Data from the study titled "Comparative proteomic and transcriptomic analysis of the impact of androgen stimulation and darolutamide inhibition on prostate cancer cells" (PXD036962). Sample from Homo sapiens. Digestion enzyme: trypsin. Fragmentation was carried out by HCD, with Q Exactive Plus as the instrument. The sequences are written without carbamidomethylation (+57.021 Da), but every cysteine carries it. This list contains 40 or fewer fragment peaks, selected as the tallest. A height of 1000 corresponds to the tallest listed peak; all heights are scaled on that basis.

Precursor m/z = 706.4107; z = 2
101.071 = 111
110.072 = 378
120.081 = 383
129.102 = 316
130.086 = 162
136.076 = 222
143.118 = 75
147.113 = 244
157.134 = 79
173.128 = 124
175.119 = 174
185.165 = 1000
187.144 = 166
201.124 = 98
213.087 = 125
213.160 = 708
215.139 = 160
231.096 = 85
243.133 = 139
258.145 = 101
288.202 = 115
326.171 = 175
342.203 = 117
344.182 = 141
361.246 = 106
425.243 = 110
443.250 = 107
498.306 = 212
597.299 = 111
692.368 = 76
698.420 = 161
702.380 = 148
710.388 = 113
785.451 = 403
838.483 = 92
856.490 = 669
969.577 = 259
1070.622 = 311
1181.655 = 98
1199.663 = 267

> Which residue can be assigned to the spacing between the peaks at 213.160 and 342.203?
A residue mass of 129.043, that of glutamate (E), matches the observed gap of 129.043.

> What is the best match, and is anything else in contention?
1. VLETLASSLHTLK (near certain, 99%)

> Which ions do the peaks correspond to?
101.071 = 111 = ?
110.072 = 378 = Imm-H
120.081 = 383 = ?
129.102 = 316 = y1-H2O+
130.086 = 162 = y1-NH3+
136.076 = 222 = ?
143.118 = 75 = ?
147.113 = 244 = y1+
157.134 = 79 = ?
173.128 = 124 = int. SL-CO
175.119 = 174 = ?
185.165 = 1000 = a2+
187.144 = 166 = int. TL-CO
201.124 = 98 = int. SL
213.087 = 125 = int. ET-H2O
213.160 = 708 = b2+
215.139 = 160 = int. TL
231.096 = 85 = int. ET
243.133 = 139 = int. LE
258.145 = 101 = ?
288.202 = 115 = ?
326.171 = 175 = int. LET-H2O
342.203 = 117 = b3+
344.182 = 141 = int. LET
361.246 = 106 = y3+
425.243 = 110 = b4-H2O+
443.250 = 107 = b4+
498.306 = 212 = y4+
597.299 = 111 = ?
692.368 = 76 = ?
698.420 = 161 = y6+
702.380 = 148 = ?
710.388 = 113 = ?
785.451 = 403 = y7+
838.483 = 92 = y8-H2O+
856.490 = 669 = y8+
969.577 = 259 = y9+
1070.622 = 311 = y10+
1181.655 = 98 = y11-H2O+
1199.663 = 267 = y11+